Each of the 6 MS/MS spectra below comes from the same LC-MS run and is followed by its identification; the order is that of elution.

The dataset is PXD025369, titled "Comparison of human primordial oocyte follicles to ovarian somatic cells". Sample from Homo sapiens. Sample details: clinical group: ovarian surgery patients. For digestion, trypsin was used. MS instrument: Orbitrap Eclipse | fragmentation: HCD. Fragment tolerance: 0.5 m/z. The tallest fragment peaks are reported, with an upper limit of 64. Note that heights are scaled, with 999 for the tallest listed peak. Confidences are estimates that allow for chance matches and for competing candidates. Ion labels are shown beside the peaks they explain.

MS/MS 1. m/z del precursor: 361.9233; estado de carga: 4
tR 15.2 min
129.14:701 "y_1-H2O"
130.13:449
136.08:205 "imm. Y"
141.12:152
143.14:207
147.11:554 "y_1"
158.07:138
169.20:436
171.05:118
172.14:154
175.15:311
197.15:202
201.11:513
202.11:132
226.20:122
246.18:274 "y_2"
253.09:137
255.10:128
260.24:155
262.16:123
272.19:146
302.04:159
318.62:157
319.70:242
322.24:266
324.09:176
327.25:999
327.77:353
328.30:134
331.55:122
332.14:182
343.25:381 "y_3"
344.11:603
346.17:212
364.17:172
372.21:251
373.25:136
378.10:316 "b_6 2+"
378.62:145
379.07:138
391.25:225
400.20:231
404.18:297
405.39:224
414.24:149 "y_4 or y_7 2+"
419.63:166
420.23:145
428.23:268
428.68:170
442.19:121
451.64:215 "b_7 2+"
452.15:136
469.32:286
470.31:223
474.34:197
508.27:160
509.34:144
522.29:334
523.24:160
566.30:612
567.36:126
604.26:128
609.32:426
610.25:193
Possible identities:
- GM[+15.9949]HYLHM[+15.9949]EAPVK	99%
Calculated monoisotopic mass: 1443.6639 Da; Intensity explained: 18%; Cleavages seen: 5 of 11; Species: Homo sapiens; Observed mass: 1443.664 Da

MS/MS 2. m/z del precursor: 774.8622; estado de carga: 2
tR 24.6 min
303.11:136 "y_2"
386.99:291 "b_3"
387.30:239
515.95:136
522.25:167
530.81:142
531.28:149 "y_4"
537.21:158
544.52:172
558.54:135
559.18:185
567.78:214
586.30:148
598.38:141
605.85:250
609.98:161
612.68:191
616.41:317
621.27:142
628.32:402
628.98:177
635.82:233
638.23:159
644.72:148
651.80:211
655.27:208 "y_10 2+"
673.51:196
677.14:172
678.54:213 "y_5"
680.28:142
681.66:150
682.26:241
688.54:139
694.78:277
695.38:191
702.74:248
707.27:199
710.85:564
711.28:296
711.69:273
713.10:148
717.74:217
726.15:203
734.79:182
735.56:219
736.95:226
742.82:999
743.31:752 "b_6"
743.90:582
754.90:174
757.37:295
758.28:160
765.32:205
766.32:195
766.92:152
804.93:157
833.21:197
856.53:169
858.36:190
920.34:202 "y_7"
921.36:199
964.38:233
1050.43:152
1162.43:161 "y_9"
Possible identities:
- [-17.0265]-QQM[+15.9949]LENQM[+15.9949]EVRK	95%
Calculated monoisotopic mass: 1547.7072 Da; Intensity explained: 14%; Cleavages seen: 7 of 11; Species: Homo sapiens; Observed mass: 1547.710 Da

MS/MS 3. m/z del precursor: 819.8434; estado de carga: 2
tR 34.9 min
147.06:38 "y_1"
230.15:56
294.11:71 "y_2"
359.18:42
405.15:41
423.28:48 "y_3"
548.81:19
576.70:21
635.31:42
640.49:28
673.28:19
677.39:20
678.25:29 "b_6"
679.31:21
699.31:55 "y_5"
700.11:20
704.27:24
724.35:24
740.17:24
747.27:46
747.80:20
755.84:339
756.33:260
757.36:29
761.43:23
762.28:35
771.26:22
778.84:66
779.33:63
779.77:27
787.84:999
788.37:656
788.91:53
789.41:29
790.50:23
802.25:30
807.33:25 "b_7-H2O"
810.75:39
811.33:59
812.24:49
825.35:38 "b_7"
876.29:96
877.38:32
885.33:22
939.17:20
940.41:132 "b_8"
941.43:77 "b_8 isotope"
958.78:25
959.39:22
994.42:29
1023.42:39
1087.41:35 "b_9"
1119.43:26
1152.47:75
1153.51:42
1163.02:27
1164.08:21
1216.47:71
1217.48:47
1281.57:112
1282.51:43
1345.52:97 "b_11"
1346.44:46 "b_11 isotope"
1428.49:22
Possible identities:
- RM[+15.9949]TGSEFDFEEM[+15.9949]K	90%
Calculated monoisotopic mass: 1637.6702 Da; Intensity explained: 15%; Cleavages seen: 7 of 12; Species: Homo sapiens; Observed mass: 1637.672 Da

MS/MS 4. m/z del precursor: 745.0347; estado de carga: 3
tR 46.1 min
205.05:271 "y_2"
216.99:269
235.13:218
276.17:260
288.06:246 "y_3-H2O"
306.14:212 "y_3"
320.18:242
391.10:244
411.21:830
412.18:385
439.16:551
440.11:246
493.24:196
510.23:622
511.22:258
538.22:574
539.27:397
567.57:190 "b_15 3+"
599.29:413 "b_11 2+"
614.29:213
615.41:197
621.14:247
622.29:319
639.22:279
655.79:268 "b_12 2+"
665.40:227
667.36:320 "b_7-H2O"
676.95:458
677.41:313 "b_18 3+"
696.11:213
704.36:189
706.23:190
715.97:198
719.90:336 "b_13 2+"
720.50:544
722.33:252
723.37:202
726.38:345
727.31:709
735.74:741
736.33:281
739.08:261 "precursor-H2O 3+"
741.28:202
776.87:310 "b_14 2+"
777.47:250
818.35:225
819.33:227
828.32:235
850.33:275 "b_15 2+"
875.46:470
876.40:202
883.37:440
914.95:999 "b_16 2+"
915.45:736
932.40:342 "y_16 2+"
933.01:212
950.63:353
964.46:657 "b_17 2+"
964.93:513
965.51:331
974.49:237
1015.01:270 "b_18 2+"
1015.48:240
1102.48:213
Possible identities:
- AAARDVTLENRLQNM[+15.9949]EVTDA	90%
Calculated monoisotopic mass: 2232.0805 Da; Intensity explained: 26%; Cleavages seen: 9 of 19; Species: Homo sapiens; Observed mass: 2232.082 Da

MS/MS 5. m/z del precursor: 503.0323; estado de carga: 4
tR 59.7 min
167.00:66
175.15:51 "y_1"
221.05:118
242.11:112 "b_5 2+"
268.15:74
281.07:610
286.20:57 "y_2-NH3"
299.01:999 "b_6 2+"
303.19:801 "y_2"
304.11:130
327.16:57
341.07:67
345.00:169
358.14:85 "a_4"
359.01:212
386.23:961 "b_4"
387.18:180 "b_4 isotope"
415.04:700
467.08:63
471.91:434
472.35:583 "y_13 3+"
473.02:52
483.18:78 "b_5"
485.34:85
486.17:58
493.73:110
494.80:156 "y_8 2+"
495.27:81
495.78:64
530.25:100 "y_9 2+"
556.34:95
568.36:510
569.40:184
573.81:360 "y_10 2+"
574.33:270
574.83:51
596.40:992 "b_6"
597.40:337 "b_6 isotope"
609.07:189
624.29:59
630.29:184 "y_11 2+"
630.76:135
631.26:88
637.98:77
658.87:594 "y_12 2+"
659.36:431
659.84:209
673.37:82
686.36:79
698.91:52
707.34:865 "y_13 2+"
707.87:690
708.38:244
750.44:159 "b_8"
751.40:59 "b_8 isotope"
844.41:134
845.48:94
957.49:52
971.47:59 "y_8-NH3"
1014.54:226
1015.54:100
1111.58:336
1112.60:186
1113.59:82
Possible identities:
- RASAPLPGLSAPGRLFDQR	99%
Calculated monoisotopic mass: 2008.0966 Da; Intensity explained: 50%; Cleavages seen: 10 of 18; Species: Homo sapiens; Observed mass: 2008.100 Da

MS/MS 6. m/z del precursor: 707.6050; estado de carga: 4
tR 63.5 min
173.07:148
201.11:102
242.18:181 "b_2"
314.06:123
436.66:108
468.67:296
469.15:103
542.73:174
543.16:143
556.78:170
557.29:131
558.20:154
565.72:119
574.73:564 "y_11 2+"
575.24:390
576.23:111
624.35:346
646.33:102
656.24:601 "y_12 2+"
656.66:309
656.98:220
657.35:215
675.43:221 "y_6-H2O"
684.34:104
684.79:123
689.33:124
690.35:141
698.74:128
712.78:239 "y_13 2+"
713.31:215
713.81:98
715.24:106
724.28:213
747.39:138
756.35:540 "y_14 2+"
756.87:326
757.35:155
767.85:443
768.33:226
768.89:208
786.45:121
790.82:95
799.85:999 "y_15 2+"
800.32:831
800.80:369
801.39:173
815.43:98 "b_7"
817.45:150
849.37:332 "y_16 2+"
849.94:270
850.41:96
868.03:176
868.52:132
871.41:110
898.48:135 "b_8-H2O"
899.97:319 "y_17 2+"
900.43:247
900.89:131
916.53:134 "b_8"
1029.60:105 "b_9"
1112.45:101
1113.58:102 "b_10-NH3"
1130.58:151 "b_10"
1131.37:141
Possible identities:
- LKPDTPYTITVSSLYPDGEGGRM[+15.9949]TGR	90%
Calculated monoisotopic mass: 2826.3858 Da; Intensity explained: 34%; Cleavages seen: 10 of 25; Species: Homo sapiens; Observed mass: 2826.391 Da